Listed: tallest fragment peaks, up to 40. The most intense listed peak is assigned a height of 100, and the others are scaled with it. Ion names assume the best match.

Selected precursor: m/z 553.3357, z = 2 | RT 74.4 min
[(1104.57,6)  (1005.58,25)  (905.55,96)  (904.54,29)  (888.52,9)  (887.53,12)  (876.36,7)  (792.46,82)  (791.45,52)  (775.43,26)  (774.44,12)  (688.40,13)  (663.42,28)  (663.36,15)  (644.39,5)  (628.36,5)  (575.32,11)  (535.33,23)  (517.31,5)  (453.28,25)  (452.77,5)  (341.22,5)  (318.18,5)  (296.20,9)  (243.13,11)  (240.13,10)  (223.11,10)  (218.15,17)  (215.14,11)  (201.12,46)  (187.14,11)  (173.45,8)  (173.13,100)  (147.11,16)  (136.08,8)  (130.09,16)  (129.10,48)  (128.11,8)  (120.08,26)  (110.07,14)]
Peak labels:
y1 +K 147.11
y2 +A 218.15
y5 +GFI 535.33
y6 +K 663.42
y7 +E 792.46
y8 +L 905.55
y8++ 453.28
b2 +SI 201.12
b6 628.36
b7 +F 775.43
b8 +I 888.52
y1-H2O 129.10
y1-NH3 130.09
y7-H2O 774.44
y8-H2O 887.53
b3-H2O 296.20
a2 173.13
int LE-CO 215.14
int LE 243.13
int GFI 318.18
immonium F 120.08
Proposed peptides:
#1 SILEKGFIAK - 99%
Mods: none; Chemical formula: C52H88N12O14; Calculated monoisotopic mass: 1104.6543 Da; Cleavages seen: 8 of 9; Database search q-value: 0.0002; Protein match: Serine/threonine-protein kinase Nek1 (NEK1, Q96PY6); Position in protein: 251-260; Precursor neutral mass: 1104.657 Da; Order taken from the database: S1-I2

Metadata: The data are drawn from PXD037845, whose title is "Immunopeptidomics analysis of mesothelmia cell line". Sample from Homo sapiens. Cryomilled cells lysed in IGEPAL buffer; HLA-I complexes captured with W6/32 antibody, eluted with 10% acetic acid, RP-HPLC fractionated into 48 fractions concatenated to 10; nanoLC C18 Orbitrap Fusion DDA, HCD, no enzyme. Data were acquired on peptides that had not been treated with a protease. Spectra from Orbitrap Fusion.